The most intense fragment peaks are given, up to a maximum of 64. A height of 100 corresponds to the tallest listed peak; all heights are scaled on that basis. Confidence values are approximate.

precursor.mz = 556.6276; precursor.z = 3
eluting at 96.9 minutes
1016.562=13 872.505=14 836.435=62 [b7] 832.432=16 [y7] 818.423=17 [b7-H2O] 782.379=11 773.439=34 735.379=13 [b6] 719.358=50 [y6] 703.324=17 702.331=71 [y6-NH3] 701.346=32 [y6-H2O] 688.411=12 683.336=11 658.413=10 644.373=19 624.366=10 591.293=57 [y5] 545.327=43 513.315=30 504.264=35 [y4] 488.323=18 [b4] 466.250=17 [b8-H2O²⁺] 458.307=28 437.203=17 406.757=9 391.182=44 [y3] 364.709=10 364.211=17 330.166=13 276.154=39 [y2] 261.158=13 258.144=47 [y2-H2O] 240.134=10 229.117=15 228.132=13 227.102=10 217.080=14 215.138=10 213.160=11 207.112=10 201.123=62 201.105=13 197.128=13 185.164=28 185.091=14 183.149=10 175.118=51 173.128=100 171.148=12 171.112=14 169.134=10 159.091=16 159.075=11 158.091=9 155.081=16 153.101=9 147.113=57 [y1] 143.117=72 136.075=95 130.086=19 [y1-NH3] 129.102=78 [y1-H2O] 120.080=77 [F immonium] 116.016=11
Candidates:
1. KLFVSC[Carbamidomethyl]TIQSIDEK 99%
Modifications: carbamidomethylation on C6
Theoretical neutral mass: 1666.8600 Da
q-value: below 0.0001
Protein match: Acyl-coenzyme A thioesterase THEM4 (Them4, Q3UUI3)
Residues whose order the peaks leave open: K1-V4, S5-C6

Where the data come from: The sample derives from Mus musculus. Protease for the digest: trypsin. Peptides were fragmented with HCD and the spectra were recorded on Q Exactive.